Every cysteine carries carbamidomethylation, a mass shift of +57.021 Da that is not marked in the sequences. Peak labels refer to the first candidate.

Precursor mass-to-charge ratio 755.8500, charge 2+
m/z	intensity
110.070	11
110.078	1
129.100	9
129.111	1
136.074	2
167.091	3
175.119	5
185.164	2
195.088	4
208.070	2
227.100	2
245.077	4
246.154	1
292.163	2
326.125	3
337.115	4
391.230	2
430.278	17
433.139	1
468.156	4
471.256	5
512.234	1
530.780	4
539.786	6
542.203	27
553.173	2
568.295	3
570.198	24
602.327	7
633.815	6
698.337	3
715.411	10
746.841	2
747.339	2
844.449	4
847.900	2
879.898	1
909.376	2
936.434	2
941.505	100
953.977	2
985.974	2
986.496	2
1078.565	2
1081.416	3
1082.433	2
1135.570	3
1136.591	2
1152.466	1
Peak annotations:
imm H 110.07
y(1) 175.12
int(GH) 195.09
b(2) 245.08
y(2) 246.15
int(MGH) 326.13
y(4) 430.28
b(4) 433.14
y(9) 2+ 471.26
int(PEIGD) 512.23
y(10)-H2O 2+ 530.78
y(10) 2+ 539.79
a(5) 542.20
y(11) 2+ 568.30
b(5) 570.20
y(6) 602.33
y(12) 2+ 633.82
y(13) 2+ 698.34
y(7) 715.41
precursor-H2O 2+ 746.84
precursor-NH3 2+ 747.34
y(8) 844.45
b(8) 909.38
y(9) 941.51
y(10) 1078.57
b(10) 1081.42
b(11) 1152.47
Candidate sequences: {"DEMGHPEIGDAIAR": "99%"}
Chemical formula: C62H99N19O23S | Mass error: -1.8 ppm | Cleavages seen: 12 of 13 | Protein match: Farnesyl pyrophosphate synthase (FDPS, P14324) | Location: 97-110 | Neutral mass: 1509.685 Da | Residues whose order the peaks leave open: G9-D10

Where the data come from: The origin of the sample is Homo sapiens. Ions fragmented via HCD.